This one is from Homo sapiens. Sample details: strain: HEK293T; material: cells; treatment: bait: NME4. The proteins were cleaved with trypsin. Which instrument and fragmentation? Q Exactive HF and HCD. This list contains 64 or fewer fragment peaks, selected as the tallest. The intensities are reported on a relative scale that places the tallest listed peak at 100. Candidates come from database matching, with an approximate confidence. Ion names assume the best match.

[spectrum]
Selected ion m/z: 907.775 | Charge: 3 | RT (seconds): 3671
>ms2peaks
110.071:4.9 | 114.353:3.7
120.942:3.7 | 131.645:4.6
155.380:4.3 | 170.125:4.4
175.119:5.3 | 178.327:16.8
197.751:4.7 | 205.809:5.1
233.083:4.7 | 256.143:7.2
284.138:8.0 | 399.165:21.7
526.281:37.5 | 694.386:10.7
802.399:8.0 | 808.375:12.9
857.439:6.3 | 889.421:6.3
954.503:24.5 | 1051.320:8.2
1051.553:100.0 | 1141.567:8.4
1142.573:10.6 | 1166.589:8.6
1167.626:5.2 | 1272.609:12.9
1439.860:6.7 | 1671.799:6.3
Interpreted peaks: y9+ = 1051.55; y9++ = 526.28; y8+ = 954.50; int(PWD) = 399.17; b11+ = 1272.61; y6+ = 694.39; b10+ iso1 = 1142.57; y10+ = 1166.59; b10+ = 1141.57; int(PW) = 284.14; int(PW-CO) = 256.14; y7+ = 857.44; y1+ = 175.12
Leading candidate: MKLNPQNSEVMPWDPPYYSGVIR (confidence 0.90)
Formula: C123H185N31O35S2 | Monoisotopic mass: 2720.3091 Da | Backbone bonds with an ion: 8 of 22 | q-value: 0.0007 | Protein's organism: Homo sapiens | Order not fixed by the main ion series: M1-V10, P12-W13, Y18-I22